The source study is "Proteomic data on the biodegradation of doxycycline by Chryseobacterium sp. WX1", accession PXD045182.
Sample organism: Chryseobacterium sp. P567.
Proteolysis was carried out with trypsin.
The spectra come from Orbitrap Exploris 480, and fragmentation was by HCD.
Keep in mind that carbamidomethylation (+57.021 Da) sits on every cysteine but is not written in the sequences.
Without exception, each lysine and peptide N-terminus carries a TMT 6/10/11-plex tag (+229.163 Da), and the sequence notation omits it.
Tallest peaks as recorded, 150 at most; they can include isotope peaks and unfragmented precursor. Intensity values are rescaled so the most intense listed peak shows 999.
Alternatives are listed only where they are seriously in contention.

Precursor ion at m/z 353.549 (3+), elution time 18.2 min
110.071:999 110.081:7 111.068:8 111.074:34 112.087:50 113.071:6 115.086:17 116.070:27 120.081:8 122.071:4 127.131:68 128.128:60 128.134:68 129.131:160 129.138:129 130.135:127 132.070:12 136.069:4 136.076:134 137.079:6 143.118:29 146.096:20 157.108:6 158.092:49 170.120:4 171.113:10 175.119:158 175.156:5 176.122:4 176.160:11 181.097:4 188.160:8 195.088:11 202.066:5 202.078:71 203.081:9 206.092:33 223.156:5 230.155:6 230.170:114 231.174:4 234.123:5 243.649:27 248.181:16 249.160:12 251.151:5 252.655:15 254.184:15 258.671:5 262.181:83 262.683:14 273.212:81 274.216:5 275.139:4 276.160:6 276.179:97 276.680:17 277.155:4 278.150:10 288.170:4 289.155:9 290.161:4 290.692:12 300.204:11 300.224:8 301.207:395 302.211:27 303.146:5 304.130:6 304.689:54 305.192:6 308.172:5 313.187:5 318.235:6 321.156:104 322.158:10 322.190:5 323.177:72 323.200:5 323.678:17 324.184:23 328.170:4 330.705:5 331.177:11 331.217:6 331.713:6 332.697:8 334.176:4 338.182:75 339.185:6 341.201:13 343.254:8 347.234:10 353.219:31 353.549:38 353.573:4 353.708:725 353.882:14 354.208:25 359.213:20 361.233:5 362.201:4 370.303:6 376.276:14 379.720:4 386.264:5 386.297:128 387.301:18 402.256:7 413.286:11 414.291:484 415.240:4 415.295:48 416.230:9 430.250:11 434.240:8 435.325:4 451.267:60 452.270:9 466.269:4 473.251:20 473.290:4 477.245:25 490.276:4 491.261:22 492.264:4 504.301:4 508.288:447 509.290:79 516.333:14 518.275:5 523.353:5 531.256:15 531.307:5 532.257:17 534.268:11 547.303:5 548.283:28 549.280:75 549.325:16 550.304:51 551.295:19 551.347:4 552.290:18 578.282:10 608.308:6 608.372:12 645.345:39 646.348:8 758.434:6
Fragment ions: Imm-H at 110.071; Imm-H M+1 at 111.074; Imm-R-NH3 at 112.087; reporter ion at 127.131; reporter ion at 128.128; reporter ion at 128.134; reporter ion at 129.131; reporter ion at 129.138; reporter ion at 130.135; Imm-Y at 136.076; Imm-Y M+1 at 137.079; internal-GL-CO at 143.118; y1-H2O at 157.108; y1-NH3 at 158.092; internal-GL at 171.113; y1 at 175.119; y1 M+1 at 176.122; internal-HG at 195.088; internal-LH-CO at 223.156; cleaved tag at 230.170; cleaved tag M+1 at 231.174; internal-LY-CO at 249.160; internal-LH at 251.151; a1 at 273.212; a1 M+1 at 274.216; b3++ at 276.179; b3++ M+1 at 276.680; internal-LY at 277.155; b1 at 301.207; b1 M+1 at 302.211; b4++ at 304.689; b4++ M+1 at 305.192; internal-LHG at 308.172; y2-NH3 at 321.156; y2-NH3 M+1 at 322.158; y5++ at 323.177; y5++ M+1 at 323.678; internal-GLY at 334.176; y2 at 338.182; y2 M+1 at 339.185; parent+++ at 353.549; parent+++ M+1 at 353.882; b5++ at 361.233; y6++ at 379.720; a2 at 386.297; a2 M+1 at 387.301; b2 at 414.291; b2 M+1 at 415.295; y3-NH3 at 434.240; y3 at 451.267; y3 M+1 at 452.270; y4-H2O at 490.276; y4-NH3 at 491.261; y4-NH3 M+1 at 492.264; y4 at 508.288; y4 M+1 at 509.290; a3 at 523.353; b3 at 551.347; b4 at 608.372; y5 at 645.345; y5 M+1 at 646.348; y6 at 758.434
Interpretation: ALHGLYR
Confidence: very high, 99%
Other possibilities: none close
Molecular formula: C46[13C]4H80N13[15N]O11; Calculated monoisotopic mass: 1057.6236 Da; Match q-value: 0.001; Observed mass: 1057.625 Da